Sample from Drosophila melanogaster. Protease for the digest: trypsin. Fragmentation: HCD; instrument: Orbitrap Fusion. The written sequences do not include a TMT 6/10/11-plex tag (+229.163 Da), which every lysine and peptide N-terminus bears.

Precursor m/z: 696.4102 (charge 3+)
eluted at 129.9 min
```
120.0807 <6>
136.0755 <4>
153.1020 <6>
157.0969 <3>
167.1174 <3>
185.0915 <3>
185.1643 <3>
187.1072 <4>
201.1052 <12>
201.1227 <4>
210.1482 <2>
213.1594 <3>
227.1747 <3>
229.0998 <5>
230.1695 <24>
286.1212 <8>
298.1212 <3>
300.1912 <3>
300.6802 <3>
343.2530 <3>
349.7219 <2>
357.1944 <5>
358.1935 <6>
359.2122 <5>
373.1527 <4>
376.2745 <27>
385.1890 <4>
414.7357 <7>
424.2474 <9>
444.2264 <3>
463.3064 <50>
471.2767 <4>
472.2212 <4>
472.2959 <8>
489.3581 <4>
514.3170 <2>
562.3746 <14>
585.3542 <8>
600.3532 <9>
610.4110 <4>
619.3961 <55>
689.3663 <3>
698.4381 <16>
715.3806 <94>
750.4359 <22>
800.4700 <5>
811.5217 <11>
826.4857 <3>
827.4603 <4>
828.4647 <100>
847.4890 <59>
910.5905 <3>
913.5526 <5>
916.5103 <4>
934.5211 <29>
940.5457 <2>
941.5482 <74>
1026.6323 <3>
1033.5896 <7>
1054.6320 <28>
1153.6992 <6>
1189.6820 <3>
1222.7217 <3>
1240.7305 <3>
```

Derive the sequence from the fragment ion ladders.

The 3+ precursor ion, m/z 696.4102, has neutral mass 2086.209 Da.

y series | from C-terminus | start H2O + H+ (19.018):
y1 376.2745: +357.2567 = K(+229.16)
y2 463.3064: +87.0319 = S
y3 562.3746: +99.0682 = V
y4 619.3961: +57.0215 = G
y5 750.4359: +131.0398 = M
y6 847.4890: +97.0531 = P
y7 934.5211: +87.0321 = S
y8 1033.5896: +99.0685 = V
Subtract the last y ion from the whole peptide (MH+): 1053.63 = an unassigned stretch

Here is the b series, read from the N-terminus and starting from a proton (1.007):
b1 359.2122: +358.2049 = E with the terminal +229.16
b2 472.2959: +113.0837 = L/I
b3 600.3532: +128.0573 = Q
b4 715.3806: +115.0274 = D
b5 828.4647: +113.0841 = L/I
b6 941.5482: +113.0835 = L/I
b7 1054.6320: +113.0838 = L/I
b8 1153.6992: +99.0672 = V
b9 1240.7305: +87.0313 = S

The matching sequence is ELQDLILVSPMGVSK, which has a calculated mass of 2086.211 Da. Note that the steps do not separate L from I.

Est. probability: 99%
What each peak is: 828.4647 [b5], 715.3806 [b4], 941.5482 [b6], 847.4890 [y6], 619.3961 [y4], 463.3064 [y2], 934.5211 [y7], 1054.6320 [b7], 376.2745 [y1], 230.1695 [intact tag], 750.4359 [y5], 562.3746 [y3], 201.1052 [int. PM-CO], 424.2474 [y6++], 600.3532 [b3], 472.2959 [b2], 286.1212 [int. PMG], 1033.5896 [y8], 1153.6992 [b8], 913.5526 [a6], 359.2122 [b1], 229.0998 [int. PM], 800.4700 [a5], 187.1072 [int. VS], 472.2212 [int. PMGVS], 373.1527 [int. SPMG], 916.5103 [y7-H2O], 385.1890 [int. PMGV], 185.0915 [int. SP], 185.1643 [int. LV-CO], 227.1747 [int. LI], 1222.7217 [b9-H2O], 213.1594 [int. LV], 157.0969 [int. GV], 1026.6323 [a7], 300.1912 [int. LVS], 1240.7305 [b9]